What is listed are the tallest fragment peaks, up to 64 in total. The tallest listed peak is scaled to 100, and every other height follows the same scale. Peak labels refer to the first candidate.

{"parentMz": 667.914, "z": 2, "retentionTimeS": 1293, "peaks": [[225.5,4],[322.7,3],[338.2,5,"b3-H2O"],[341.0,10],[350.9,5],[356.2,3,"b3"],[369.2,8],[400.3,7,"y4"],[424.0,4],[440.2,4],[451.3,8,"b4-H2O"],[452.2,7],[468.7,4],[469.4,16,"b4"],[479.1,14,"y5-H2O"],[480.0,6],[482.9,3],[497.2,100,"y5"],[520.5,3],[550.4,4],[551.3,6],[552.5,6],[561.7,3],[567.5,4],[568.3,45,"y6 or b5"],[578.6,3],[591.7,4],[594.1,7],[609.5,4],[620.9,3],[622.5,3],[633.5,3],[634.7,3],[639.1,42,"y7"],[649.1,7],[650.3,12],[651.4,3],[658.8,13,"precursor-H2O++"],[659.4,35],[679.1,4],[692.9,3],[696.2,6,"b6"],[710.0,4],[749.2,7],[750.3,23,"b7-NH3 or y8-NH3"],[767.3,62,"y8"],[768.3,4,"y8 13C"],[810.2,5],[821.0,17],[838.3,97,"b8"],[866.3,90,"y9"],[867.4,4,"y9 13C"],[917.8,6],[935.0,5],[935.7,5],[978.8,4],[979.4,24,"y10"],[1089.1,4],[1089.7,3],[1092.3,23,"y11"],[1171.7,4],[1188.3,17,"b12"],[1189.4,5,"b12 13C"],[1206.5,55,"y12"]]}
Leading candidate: KNLIVQAAPPGVK
How sure: 0.99
Modified residues: none | Chemical formula: C61H107N17O16 | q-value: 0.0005 | Source protein: PTS system mannose-specific EIIAB component (C8U37_10881, A0A2T5IL11) | Protein positions: 205-217 | Measured neutral mass: 1333.813 Da

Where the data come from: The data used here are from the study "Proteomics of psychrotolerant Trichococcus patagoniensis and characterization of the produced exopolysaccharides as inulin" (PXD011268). In terms of species, the sample is from Trichococcus patagoniensis. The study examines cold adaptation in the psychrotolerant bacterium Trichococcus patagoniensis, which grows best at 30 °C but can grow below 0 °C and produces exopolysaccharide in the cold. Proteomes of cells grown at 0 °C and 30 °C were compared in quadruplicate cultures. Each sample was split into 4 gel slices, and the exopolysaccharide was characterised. Conditions of this sample: strain: DSM 18806T; material: cells; treatment: growth at 30 °C; extract: French press lysate, in-gel tryptic digest; fraction: gel slice c. Peptides were generated by digestion with trypsin. Instrument: LTQ Orbitrap, CID. Expect fragment mass errors of up to 0.5 m/z.